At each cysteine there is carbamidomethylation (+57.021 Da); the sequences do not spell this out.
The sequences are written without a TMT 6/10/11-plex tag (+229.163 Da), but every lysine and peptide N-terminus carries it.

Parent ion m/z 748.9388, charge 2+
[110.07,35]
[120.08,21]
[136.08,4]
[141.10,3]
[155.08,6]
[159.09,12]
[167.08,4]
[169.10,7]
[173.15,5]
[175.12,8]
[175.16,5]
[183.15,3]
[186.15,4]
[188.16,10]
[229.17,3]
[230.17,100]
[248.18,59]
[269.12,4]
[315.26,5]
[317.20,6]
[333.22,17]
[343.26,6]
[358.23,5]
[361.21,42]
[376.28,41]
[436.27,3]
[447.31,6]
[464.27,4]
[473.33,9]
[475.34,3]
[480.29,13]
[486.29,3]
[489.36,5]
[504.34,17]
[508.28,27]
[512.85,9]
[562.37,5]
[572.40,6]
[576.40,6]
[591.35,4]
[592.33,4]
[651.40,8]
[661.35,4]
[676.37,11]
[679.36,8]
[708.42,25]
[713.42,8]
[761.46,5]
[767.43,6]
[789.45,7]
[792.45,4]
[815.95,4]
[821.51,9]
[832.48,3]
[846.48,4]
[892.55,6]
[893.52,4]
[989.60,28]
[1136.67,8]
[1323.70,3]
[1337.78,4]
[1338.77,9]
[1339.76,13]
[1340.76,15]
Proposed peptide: MFPALGFGAK
P(correct): 99%
Modifications: only the fixed ones; Elemental formula: C66[13C]8H115N13[15N]2O15S; Calculated mass: 1495.8627 Da; Precursor error: +0.2 ppm; Cleavages seen: 9 of 9; Order taken from the database: none
Fragment annotation:
376.28  y1
447.31  y2
504.34  y3
651.40  y4
708.42  y5
821.51  y6
892.55  y7
989.60  y8
1136.67  y9
361.21  b1
508.28  b2
676.37  b4
789.45  b5
846.48  b6
333.22  a1
480.29  a2
761.46  a5
120.08  imm F
230.17  cleaved tag

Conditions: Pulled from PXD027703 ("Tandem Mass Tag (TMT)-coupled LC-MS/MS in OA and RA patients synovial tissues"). The sample material stems from Homo sapiens. The sample was digested using trypsin. MS2 spectra: HCD, acquired on Q Exactive.